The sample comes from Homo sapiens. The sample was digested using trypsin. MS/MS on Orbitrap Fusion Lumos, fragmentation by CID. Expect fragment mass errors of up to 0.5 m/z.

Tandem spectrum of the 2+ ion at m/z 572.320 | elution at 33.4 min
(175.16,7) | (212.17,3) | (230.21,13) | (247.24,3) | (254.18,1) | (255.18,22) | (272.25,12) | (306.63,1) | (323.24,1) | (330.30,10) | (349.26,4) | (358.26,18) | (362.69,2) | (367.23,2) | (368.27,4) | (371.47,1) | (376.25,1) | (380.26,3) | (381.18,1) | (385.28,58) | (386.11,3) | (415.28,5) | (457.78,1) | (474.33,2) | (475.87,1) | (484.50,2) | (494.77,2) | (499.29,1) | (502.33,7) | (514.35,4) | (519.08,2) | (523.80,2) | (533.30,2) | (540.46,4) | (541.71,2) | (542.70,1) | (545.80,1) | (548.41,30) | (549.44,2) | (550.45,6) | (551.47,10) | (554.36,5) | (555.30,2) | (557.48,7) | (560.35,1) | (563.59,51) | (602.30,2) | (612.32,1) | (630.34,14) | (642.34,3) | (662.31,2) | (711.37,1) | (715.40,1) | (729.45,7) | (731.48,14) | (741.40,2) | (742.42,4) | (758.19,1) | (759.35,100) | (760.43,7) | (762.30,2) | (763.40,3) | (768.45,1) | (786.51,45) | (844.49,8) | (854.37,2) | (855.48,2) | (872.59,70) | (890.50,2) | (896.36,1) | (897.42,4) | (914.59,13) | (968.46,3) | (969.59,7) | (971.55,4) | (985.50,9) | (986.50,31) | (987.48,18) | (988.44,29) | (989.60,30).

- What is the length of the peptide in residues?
  A total of 8 residues.

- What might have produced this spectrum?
  (+229.16)-QGSQELPR, very strong

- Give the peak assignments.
  y1 = 175.16, y2 = 272.25, y3 = 385.28, y4 = 514.35, y5 = 642.34, y6 = 729.45, y7 = 786.51, b1 = 358.26, b2 = 415.28, b3 = 502.33, b4 = 630.34, b5 = 759.35, b6 = 872.59, b7 = 969.59, y2-NH3 = 255.18, y3-H2O = 367.23, y3-NH3 = 368.27, b5-NH3 = 742.42, a1 = 330.30, a3 = 474.33, a5 = 731.48, a6 = 844.49, prec-H2O²⁺ = 563.59, y3 isotope = 386.11, b5 isotope = 760.43

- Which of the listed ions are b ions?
  b1, b2, b3, b4, b5, b6 and b7.

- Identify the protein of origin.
  Immunoglobulin alpha-2 heavy chain (P0DOX2), residues 368 to 375; number of other genes with the same peptide: 2.

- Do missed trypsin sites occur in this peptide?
  It has none.

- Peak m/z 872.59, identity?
  m/z 872.59 is identified as b6, representing the first 6 residues (QGSQEL), charge 1+.